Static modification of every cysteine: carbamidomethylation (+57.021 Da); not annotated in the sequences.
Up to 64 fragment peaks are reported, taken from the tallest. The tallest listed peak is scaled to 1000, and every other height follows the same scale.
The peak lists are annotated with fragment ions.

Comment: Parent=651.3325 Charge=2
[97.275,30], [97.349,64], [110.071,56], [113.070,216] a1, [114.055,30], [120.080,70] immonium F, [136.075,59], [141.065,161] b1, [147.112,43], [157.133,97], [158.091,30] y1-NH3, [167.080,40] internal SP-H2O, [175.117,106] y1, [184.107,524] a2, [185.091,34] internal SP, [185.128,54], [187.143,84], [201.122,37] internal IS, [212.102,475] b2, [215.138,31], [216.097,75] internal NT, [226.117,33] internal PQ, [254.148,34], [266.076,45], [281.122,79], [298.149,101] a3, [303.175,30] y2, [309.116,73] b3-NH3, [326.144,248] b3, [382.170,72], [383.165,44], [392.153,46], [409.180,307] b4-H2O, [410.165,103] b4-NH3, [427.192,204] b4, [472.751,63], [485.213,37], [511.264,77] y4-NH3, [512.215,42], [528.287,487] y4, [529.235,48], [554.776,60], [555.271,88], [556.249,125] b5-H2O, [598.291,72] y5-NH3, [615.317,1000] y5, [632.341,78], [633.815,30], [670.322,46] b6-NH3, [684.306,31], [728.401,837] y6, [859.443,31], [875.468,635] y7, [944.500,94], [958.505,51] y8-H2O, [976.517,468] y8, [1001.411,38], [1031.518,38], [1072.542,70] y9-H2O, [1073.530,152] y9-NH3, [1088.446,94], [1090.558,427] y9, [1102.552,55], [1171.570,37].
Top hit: (+26.02)-NANTFISPQQR
Confidence: fairly high, 85%
Mass error: -1.5 ppm; Cleavages seen: 9 of 10; Protein: Matrix Gla protein (MGP, A0A8P0TPG3); Protein positions: 66-76; Precursor neutral mass: 1300.650 Da; Order not shown by the fragments: P8-Q9

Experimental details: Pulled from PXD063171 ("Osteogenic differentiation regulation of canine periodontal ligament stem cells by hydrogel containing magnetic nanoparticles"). Organism(s): Canis lupus lupus. Enzyme used for proteolysis: trypsin. MS used: Q Exactive.